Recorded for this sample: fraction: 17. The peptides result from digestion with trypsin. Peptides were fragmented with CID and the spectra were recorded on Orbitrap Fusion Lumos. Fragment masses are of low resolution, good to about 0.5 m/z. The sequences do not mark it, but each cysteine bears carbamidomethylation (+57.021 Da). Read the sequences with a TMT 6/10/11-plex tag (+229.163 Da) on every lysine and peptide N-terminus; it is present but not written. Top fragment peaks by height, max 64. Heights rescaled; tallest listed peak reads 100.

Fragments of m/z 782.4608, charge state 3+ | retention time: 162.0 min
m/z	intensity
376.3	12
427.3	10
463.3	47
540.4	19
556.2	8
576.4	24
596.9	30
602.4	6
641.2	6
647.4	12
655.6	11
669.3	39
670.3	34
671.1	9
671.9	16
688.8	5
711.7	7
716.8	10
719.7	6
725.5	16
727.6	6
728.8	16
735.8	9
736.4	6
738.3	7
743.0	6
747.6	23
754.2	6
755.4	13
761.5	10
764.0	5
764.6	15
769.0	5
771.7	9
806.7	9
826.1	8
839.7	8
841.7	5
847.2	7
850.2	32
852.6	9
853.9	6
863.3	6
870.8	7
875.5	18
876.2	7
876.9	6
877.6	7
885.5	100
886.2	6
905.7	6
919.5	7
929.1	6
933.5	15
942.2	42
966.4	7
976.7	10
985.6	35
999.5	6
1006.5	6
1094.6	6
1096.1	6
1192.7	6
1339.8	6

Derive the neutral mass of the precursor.
M = (m/z − 1.00728) × 3 = 2344.361 Da.

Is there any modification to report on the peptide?
Nope.

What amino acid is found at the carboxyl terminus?
Lysine (K).

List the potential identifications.
- LDGPILQILFMNNAISK - 99%

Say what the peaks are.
[(376.3, "y1 +K"), (463.3, "y2 +S"), (576.4, "y3 +I"), (647.4, "y4 +A"), (761.5, "y5 +N"), (875.5, "y6 +N"), (1006.5, "y7 +M"), (725.5, "b5"), (540.4, "b8(2+) +LQI"), (1192.7, "b9 +L"), (596.9, "b9(2+)"), (1339.8, "b10 +F"), (735.8, "b11(2+) +M"), (850.2, "b13(2+) +NN"), (885.5, "b14(2+) +A"), (942.2, "b15(2+) +I"), (985.6, "b16(2+) +S"), (976.7, "b16-H2O(2+)")]

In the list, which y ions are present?
y1, y2, y3, y4, y5, y6 and y7.

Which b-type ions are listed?
b5, b8, b9, b10, b11, b13, b14, b15 and b16.

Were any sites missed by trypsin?
None were missed.

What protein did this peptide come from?
Zinc finger CCHC domain-containing protein 8 (ZCCHC8, Q6NZY4), residues 90 to 106.